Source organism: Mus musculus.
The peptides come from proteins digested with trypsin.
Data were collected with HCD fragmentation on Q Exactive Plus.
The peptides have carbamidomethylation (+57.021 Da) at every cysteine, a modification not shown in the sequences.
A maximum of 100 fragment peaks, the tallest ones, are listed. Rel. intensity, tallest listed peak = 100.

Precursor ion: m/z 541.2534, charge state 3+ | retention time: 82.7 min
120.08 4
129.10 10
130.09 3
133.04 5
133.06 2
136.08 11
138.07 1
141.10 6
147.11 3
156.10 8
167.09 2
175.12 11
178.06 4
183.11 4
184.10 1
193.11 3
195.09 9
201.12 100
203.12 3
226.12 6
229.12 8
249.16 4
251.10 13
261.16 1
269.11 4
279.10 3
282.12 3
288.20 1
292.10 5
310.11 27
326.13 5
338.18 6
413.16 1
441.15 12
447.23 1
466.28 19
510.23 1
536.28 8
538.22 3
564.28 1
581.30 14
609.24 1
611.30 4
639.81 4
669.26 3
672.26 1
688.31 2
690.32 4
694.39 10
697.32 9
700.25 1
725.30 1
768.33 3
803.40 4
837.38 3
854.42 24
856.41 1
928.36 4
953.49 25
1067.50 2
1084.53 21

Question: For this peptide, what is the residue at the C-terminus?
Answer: It is arginine (R).

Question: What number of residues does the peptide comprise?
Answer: 13 residues long.

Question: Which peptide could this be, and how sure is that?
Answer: DIDGHMVCLDKYR
Certainty: confident, 99%

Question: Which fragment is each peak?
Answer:
y1 +R 175.12
y2 +Y 338.18
y3 +K 466.28
y4 +D 581.30
y5 +L 694.39
y6 +C 854.42
y7 +V 953.49
y8 +M 1084.53
y9(2+) +H 611.30
y10(2+) +G 639.81
y11(2+) +D 697.32
b2 +DI 229.12
b5 +DGH 538.22
b6 +M 669.26
b7 +V 768.33
b8 +C 928.36
y4-NH3 564.28
y8-NH3 1067.50
y11-H2O(2+) 688.31
b6-H2O(2+) 326.13
a2 201.12
a5 510.23
GH-CO internal 167.09
GH internal 195.09
HM internal 269.11
DGH internal 310.11
DGHM internal 441.15
Imm-C(cam) 133.04
Imm-Y 136.08

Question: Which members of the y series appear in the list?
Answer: y1, y2, y3, y4, y5, y6, y7, y8, y9, y10 and y11.